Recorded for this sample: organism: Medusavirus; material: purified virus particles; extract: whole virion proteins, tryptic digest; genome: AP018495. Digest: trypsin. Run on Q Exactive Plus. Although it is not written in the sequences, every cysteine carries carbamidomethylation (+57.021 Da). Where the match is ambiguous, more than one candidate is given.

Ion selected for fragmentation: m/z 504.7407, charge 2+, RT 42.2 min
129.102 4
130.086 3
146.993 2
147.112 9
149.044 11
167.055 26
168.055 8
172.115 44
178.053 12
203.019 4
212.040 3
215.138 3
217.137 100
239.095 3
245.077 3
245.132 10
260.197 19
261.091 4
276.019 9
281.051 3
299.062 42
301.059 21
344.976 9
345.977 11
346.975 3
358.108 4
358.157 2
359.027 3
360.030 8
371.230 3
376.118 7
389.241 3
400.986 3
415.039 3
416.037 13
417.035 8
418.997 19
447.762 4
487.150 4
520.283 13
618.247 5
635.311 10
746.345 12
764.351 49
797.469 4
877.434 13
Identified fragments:
mz,ion
129.10,y1-H2O
130.09,y1-NH3
147.11,y1
217.14,a2
245.08,ED internal
245.13,b2
260.20,y2
261.09,ME internal
358.11,EDM-H2O internal
371.23,y3-H2O
376.12,EDM internal
389.24,y3
520.28,y4
635.31,y5
746.35,y6-H2O
764.35,y6
877.43,y7
Proposed peptide: MIEDMELK
Estimated confidence: very strong, 99%
Modifications: none
Molecular formula: C42H73N9O15S2
Calculated monoisotopic mass: 1007.4668 Da
Share of listed intensity explained: 48%
Cleavages seen: 7 of 7
Stretches of unproven order: none